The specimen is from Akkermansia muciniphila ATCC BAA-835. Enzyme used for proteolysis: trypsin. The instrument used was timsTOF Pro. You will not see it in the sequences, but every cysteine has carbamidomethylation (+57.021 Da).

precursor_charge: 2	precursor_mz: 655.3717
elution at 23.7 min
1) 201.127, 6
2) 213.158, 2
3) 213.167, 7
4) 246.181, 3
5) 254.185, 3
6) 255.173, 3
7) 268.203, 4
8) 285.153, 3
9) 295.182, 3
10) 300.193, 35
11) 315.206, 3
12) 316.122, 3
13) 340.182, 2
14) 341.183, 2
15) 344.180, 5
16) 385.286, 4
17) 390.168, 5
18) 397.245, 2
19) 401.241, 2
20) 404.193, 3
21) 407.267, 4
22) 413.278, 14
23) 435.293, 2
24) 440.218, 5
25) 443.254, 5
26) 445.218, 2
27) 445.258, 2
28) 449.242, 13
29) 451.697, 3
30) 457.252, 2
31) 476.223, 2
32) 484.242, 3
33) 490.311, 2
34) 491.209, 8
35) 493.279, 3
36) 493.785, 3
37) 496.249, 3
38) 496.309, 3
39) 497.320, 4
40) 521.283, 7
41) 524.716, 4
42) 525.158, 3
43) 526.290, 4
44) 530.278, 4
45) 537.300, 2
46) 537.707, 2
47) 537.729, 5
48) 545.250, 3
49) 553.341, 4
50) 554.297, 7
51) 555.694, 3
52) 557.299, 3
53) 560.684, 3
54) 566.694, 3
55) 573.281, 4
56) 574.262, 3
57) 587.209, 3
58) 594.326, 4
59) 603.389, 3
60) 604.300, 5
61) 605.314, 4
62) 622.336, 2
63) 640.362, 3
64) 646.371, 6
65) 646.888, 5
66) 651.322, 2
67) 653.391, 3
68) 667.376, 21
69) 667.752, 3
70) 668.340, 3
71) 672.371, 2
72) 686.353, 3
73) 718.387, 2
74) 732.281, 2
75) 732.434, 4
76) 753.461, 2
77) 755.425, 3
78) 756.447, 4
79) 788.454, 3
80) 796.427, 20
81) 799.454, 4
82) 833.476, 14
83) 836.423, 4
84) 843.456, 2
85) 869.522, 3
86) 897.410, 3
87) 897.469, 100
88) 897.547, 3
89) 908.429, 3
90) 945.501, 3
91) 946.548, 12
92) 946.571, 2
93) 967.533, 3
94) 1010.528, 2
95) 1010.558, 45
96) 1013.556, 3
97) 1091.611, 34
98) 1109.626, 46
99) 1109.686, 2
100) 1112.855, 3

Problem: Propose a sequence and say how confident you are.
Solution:
- TVVLTELM[Oxidation]IFK 0.99

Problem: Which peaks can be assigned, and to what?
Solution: b2 at 201.127, internal-VL at 213.158, b3 at 300.193, internal-LTE at 344.180, internal-ELM[Oxidation] at 390.168, y3 at 407.267, b4 at 413.278, y7 2+ at 449.242, b5-H2O at 496.309, y4 at 554.297, y5-CH4SO at 603.389, prec-H2O 2+ at 646.371, y5 at 667.376, b7 at 756.447, y6 at 796.427, y7-CH4SO at 833.476, y7 at 897.469, y8 at 1010.558, y9-H2O at 1091.611, y9 at 1109.626

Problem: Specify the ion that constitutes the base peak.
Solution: That peak, m/z 897.469, is y7: the last 7 residues (TELMIFK), charge 1+.

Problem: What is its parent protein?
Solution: Uncharacterized protein (Amuc_0174, B2ULX4), residues 265 to 275.

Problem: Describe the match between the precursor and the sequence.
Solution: The calculated m/z equals 655.3754; accordingly, the error equals -5.7 ppm.

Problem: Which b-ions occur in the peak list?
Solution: b2, b3, b4 and b7.